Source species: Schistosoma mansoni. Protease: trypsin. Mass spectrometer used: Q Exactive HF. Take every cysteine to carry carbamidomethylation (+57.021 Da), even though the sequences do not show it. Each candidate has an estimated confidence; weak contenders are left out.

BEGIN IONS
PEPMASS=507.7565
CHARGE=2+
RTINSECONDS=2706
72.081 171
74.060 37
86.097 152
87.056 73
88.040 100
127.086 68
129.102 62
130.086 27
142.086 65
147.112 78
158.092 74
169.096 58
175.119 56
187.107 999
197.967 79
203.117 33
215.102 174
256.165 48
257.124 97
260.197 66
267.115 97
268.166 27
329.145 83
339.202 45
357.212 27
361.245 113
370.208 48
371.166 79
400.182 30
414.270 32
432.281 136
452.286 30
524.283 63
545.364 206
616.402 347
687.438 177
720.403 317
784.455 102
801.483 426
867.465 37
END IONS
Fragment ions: 72.08 is Imm-V | 158.09 is y1-NH3+ | 175.12 is y1+ | 267.12 is a2+ | 720.40 is y6+ | 867.47 is y7+
Matches:
1. M[Oxidation]FPSVYVR | 90%
Elemental formula: C47H71N11O12S; Calculated monoisotopic mass: 1013.5004 Da; Mass error: -2.0 ppm; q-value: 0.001; Organism: Schistosoma mansoni; Order taken from the database: P3-V7